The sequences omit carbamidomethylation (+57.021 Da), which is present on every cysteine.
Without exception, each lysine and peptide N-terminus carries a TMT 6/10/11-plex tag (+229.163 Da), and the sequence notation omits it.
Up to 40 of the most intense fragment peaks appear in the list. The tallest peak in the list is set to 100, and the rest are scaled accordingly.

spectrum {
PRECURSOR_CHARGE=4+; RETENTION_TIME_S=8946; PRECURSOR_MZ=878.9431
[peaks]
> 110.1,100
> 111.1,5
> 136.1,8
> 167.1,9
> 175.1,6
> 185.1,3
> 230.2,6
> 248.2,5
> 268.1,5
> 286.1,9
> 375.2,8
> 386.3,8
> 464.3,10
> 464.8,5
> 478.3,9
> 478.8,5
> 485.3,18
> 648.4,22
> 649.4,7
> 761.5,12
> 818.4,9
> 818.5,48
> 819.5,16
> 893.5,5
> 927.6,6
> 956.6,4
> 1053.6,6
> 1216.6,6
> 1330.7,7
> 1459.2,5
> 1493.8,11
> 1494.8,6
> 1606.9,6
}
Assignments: {"imm(H)": 110.1, "imm(Y)": 136.1, "y1+": 175.1, "y3+": 375.2, "b2+": 386.3, "b7++": 478.3, "b3+": 485.3, "b4+": 648.4, "b4+ 13C": 649.4, "b5+": 761.5, "b6+": 818.5, "b6+ 13C": 819.5, "y8+": 893.5, "a7+": 927.6, "y9+": 1053.6, "y10+": 1216.6, "y11+": 1330.7, "y12+": 1493.8, "y12+ 13C": 1494.8, "y13+": 1606.9}
Interpretation: GVVYLGHLPSTLSESHIYNYCAQFGDISR (99%)
Modified residues: only the fixed ones
Formula: C155[13C]4H239N40[15N]O47S
Calculated monoisotopic mass: 3511.7397 Da
Explained intensity: 80%
Bond coverage: 14 of 28
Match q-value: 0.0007
Protein: MKI67 FHA domain-interacting nucleolar phosphoprotein (Nifk, Q91VE6)
Precursor neutral mass: 3511.743 Da
Order not shown by the fragments: G1-V2, L8-H16, A22-D26, I27-S28

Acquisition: The sample is from Mus musculus. Recorded for this sample: strain: FVB; material: embryo lysate; time: embryonic day 11.5; extract: 4xS1m aptamer RNA pulldown, RNase A eluate. The proteins were cleaved with trypsin. Setup: LTQ Orbitrap Elite, HCD. Expect fragment mass errors of up to 0.5 m/z.